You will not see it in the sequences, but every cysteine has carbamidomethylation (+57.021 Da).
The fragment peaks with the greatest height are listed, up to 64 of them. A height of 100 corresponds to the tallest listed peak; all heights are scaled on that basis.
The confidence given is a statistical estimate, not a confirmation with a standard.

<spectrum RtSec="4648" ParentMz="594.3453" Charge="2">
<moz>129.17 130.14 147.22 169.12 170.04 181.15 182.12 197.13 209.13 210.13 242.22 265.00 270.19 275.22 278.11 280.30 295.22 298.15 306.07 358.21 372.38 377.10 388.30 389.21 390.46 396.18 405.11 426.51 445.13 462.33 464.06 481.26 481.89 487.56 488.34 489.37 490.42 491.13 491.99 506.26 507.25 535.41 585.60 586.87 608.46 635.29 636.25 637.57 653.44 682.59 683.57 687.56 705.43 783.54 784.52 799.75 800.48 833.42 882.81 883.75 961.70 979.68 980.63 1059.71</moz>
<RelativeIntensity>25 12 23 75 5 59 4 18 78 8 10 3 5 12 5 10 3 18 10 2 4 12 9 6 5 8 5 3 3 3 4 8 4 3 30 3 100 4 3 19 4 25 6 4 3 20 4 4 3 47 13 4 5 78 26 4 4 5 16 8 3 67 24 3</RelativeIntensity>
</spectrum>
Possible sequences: {"[Gln->pyro-Glu]-QPPVTFFLKK": "99%"}
Modifications: cyclisation to pyroglutamate on the N-terminus
Formula: C60H90N12O13
Monoisotopic mass: 1186.6750 Da
Intensity explained: 69%
Cleavages seen: 8 of 9
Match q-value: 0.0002
Protein match: Large ribosomal subunit protein uL11 (rplK, A9W8M0)
Organism: Methylorubrum extorquens
Peak labels: 129.17 = y1-H2O+; 147.22 = y1+; 181.15 = a2+; 209.13 = b2+; 275.22 = y2+; 278.11 = a3+; 306.07 = b3+; 388.30 = y3+; 488.34 = b5-H2O+; 490.42 = y8++; 506.26 = b5+; 507.25 = b5+ M+1; 535.41 = y4+; 635.29 = b6-H2O+; 636.25 = b6-H2O+ M+1; 653.44 = b6+; 682.59 = y5+; 683.57 = y5+ M+1; 783.54 = y6+; 784.52 = y6+ M+1; 800.48 = b7+; 961.70 = y8-H2O+; 979.68 = y8+; 980.63 = y8+ M+1; 1059.71 = y9-NH3+

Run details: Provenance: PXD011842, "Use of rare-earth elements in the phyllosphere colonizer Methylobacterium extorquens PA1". Sample: Methylorubrum extorquens PA1. The digestion used trypsin. These are HCD spectra acquired on Orbitrap Fusion. Low-resolution MS/MS; allow 0.5 m/z on fragment masses.